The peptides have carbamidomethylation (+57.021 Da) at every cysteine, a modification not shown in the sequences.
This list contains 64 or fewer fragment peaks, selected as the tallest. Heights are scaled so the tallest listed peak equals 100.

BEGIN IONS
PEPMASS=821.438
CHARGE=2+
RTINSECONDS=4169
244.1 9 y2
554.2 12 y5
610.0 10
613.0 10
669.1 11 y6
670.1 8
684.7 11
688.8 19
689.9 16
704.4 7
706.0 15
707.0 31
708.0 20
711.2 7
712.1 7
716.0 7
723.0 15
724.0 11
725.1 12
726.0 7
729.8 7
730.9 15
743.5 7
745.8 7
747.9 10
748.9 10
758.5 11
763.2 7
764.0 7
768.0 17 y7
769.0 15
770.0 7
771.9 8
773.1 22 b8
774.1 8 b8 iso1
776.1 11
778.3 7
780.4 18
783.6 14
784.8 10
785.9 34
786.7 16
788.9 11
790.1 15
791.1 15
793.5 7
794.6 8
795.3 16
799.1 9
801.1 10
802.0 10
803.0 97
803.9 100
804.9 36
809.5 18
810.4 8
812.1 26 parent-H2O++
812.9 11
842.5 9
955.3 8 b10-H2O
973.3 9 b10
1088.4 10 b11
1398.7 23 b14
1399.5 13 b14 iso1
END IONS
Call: GSLLIDSSTVDPNVPK
Match confidence: fairly confident, 90%
Modifications: none | Chemical formula: C71H120N18O26 | Calculated monoisotopic mass: 1640.8621 Da | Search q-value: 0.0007 | Neutral mass: 1640.861 Da | Order taken from the database: G1-S8, P12-V14, P15-K16

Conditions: This sample is of Pieris rapae rapae origin. Recorded for this sample: health: wild-caught adult male. The proteins were cleaved with trypsin. Spectra were recorded on Orbitrap Fusion Lumos using CID fragmentation. Fragment m/z values are accurate only to about 0.5.